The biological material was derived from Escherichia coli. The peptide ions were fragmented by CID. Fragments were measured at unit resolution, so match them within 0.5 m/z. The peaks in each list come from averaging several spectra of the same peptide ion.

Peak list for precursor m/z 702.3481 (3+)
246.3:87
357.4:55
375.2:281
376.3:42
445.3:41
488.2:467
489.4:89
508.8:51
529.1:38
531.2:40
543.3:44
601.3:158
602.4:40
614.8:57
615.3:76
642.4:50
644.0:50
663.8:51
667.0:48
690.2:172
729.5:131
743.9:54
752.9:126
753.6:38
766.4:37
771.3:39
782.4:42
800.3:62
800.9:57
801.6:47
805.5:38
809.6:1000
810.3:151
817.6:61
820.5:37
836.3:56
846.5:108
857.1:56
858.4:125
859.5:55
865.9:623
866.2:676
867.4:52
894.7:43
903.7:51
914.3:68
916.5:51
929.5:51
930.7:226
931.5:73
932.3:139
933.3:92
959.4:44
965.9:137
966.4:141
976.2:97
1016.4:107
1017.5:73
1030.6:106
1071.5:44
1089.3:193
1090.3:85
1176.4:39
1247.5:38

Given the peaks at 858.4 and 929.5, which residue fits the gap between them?
The interval measures 71.1 and matches alanine (A), residue mass 71.0.

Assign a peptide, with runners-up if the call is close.
WLGDAFDNGISAEQLIEAR (confidence 99%)

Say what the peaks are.
246.3  y2
375.2  y3
376.3  y3 M+1
488.2  y4
489.4  y4 M+1
508.8  y9^2+
543.3  b5
601.3  y5
602.4  y5 M+1
690.2  b6
729.5  y6
752.9  b14^2+
809.6  b15^2+
817.6  y15^2+
858.4  y7
859.5  y7 M+1
866.2  b16^2+
929.5  y8
930.7  b17^2+
966.4  b18^2+
976.2  b9
1016.4  y9
1017.5  y9 M+1
1071.5  b10-H2O
1089.3  b10
1090.3  b10 M+1
1176.4  b11
1247.5  b12

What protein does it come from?
Bifunctional uridylyltransferase/uridylyl-removing enzyme (glnD, P27249), residues 46 to 64.

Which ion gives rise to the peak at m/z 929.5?
m/z 929.5 = y8; the last 8 residues (AEQLIEAR), charge 1+.